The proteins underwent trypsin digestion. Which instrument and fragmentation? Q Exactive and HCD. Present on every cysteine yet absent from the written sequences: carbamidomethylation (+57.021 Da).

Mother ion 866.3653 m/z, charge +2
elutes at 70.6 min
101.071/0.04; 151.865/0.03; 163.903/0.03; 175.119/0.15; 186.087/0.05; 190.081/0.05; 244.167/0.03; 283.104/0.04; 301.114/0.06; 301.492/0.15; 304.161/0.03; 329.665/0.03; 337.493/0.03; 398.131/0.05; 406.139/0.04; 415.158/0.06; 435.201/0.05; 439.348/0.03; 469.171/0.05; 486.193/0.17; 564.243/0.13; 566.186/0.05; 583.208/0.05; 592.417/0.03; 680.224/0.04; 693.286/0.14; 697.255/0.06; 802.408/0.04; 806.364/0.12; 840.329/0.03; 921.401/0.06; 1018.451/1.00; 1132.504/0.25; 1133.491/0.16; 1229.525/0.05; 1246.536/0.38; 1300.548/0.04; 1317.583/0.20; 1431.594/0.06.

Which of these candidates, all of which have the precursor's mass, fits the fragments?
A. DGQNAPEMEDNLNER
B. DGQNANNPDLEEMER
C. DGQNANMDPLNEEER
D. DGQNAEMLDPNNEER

The answer is B. Matching the b and y ions to the spectrum gives 8 for A, 14 for B, 9 for C and 8 for D.

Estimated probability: 0.99
Fragment ions:
mz,ion
101.071,Q immonium
175.119,y1
186.087,int(GQ)
283.104,b3-H2O
301.114,b3
304.161,y2
398.131,b4-NH3
415.158,b4
435.201,y3
469.171,b5-NH3
486.193,b5
564.243,y4
583.208,b6-NH3
693.286,y5
697.255,b7-NH3
806.364,y6
921.401,y7
1018.451,y8
1132.504,y9
1246.536,y10
1300.548,y11-NH3
1317.583,y11